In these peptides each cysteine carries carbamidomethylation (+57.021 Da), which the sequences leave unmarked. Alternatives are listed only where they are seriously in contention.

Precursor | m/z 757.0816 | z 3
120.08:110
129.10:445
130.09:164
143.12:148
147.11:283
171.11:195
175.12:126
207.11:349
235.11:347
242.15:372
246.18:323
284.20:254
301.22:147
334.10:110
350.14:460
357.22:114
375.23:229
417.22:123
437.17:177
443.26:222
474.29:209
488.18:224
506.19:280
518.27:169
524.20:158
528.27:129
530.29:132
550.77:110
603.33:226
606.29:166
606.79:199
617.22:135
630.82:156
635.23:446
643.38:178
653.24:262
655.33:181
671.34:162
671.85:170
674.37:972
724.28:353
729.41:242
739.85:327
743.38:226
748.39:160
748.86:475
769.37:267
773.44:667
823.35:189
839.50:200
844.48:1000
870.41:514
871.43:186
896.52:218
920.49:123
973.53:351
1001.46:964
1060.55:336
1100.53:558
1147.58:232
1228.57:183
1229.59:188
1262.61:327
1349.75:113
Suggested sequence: ALKVNAGHEPGADLGPVISPQAK
Assignment confidence: 90%
Formula: C100H165N29O31
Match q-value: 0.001
Order not shown by the fragments: A1-E9, P10-D13, P16-V17, P20-A22
Annotation:
120.08:110 n/a
129.10:445 y(1)-H2O
130.09:164 y(1)-NH3
143.12:148 n/a
147.11:283 y(1)
171.11:195 n/a
175.12:126 n/a
207.11:349 n/a
235.11:347 n/a
242.15:372 n/a
246.18:323 n/a
284.20:254 n/a
301.22:147 n/a
334.10:110 n/a
350.14:460 n/a
357.22:114 n/a
375.23:229 n/a
417.22:123 n/a
437.17:177 n/a
443.26:222 y(4)
474.29:209 n/a
488.18:224 n/a
506.19:280 n/a
518.27:169 n/a
524.20:158 n/a
528.27:129 n/a
530.29:132 y(5)
550.77:110 n/a
603.33:226 n/a
606.29:166 n/a
606.79:199 n/a
617.22:135 n/a
630.82:156 b(13)++
635.23:446 n/a
643.38:178 y(6)
653.24:262 n/a
655.33:181 n/a
671.34:162 n/a
671.85:170 n/a
674.37:972 n/a
724.28:353 n/a
729.41:242 n/a
739.85:327 n/a
743.38:226 n/a
748.39:160 n/a
748.86:475 n/a
769.37:267 n/a
773.44:667 b(8)-H2O
823.35:189 n/a
839.50:200 y(8)
844.48:1000 n/a
870.41:514 n/a
871.43:186 n/a
896.52:218 y(9)
920.49:123 b(9)
973.53:351 n/a
1001.46:964 n/a
1060.55:336 n/a
1100.53:558 n/a
1147.58:232 n/a
1228.57:183 n/a
1229.59:188 n/a
1262.61:327 n/a
1349.75:113 y(14)

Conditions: enzyme=trypsin. The peptides were measured on Q Exactive HF.